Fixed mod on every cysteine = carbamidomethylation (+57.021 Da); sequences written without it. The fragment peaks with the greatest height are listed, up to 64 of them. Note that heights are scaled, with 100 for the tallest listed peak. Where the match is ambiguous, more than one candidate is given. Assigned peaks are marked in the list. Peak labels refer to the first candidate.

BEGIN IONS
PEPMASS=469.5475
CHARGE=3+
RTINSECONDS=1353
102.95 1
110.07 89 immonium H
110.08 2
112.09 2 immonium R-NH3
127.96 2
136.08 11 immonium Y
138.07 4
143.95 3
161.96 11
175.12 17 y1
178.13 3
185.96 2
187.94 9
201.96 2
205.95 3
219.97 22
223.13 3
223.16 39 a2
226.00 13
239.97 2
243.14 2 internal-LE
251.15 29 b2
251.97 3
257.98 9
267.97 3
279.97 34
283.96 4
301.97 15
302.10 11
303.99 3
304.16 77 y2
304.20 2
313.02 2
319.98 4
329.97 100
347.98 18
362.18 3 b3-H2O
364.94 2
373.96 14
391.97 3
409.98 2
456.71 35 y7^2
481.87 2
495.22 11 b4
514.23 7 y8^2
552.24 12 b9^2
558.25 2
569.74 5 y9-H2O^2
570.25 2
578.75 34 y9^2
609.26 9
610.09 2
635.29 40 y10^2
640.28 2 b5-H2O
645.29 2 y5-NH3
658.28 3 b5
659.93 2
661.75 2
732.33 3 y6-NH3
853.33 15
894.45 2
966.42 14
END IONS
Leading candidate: HLEDYSSRDER
Certainty: confident
PTMs: none; Formula: C57H87N19O23; Monoisotopic mass: 1405.6222 Da; Precursor error: -1.1 ppm; Bond coverage: 7 of 10; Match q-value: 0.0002; Order not fixed by the main ion series: S6-D9

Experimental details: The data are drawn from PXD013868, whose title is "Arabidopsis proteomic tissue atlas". The sample under study is from Arabidopsis thaliana. The sample: strain: Columbia-0; genotype: wild type. enzyme=trypsin. The mass spectrometer used was Q Exactive HF, with HCD as the fragmentation method.